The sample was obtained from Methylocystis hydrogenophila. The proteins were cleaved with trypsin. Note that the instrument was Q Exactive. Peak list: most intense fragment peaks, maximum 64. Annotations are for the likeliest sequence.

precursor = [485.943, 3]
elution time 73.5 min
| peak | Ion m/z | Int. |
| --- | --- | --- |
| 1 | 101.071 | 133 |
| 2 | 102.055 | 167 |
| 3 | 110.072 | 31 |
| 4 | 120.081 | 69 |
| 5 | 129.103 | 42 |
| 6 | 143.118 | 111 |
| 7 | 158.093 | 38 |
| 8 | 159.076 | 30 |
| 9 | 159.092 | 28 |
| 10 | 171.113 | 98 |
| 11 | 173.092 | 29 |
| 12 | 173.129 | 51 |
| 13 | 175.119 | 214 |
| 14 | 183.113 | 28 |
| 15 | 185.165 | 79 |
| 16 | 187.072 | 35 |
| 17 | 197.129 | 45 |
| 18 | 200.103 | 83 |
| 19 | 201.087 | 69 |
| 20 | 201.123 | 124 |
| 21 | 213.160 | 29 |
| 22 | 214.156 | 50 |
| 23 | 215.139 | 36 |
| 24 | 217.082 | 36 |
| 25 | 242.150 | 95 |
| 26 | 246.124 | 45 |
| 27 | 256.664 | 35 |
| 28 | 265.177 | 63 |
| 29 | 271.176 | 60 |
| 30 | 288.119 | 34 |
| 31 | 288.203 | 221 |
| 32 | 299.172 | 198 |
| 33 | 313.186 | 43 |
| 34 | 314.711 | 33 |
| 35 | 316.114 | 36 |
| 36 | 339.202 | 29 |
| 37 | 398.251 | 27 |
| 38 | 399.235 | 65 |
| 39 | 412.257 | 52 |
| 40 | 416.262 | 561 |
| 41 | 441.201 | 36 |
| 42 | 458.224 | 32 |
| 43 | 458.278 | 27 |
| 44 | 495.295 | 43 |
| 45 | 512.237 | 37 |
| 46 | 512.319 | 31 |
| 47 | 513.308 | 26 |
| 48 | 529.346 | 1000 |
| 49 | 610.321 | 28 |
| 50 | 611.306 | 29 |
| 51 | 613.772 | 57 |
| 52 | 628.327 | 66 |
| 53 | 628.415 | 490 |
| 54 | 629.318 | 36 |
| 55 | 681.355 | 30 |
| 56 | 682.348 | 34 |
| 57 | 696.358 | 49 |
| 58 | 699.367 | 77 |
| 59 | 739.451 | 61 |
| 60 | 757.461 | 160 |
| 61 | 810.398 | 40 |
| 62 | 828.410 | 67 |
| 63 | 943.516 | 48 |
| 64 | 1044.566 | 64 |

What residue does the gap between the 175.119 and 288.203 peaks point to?
Spacing 113.084 -> leucine or isoleucine (L/I), residue mass 113.084.

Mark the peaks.
101.071 immonium Q, 102.055 immonium E, 143.118 a2, 158.093 y1-17, 159.076 int(DA-28), 171.113 b2, 173.092 int(AE-28), 175.119 y1, 185.165 int(VL-28), 187.072 int(DA), 197.129 int(LT-18), 200.103 int(AQ), 201.087 int(AE), 213.160 int(VL), 214.156 int(QL-28), 215.139 int(LT), 217.082 int(TD), 242.150 int(QL), 256.664 y4-17^2, 265.177 y4^2, 271.176 a3, 288.119 int(TDA), 288.203 y2, 299.172 b3, 313.186 int(AQL), 314.711 y5^2, 316.114 int(DAE), 398.251 y3-18, 399.235 y3-17, 412.257 b4, 416.262 y3, 458.224 int(QLTD), 495.295 b5-18, 512.319 y4-17, 513.308 b5, 529.346 y4, 610.321 b6-18, 611.306 b6-17, 628.327 b6, 628.415 y5, 681.355 b7-18, 682.348 b7-17, 699.367 b7, 739.451 y6-18, 757.461 y6, 810.398 b8-18, 828.410 b8, 943.516 y8, 1044.566 y9

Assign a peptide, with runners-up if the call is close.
{"VAQLTDAEVLQIR": 0.99}

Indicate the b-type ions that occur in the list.
b2, b3, b4, b5, b6, b7 and b8.

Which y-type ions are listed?
y1, y2, y3, y4, y5, y6, y8 and y9.

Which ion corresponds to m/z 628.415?
Ion: y5. m/z: 628.415. Corresponds to the last 5 residues (VLQIR), charge 1+.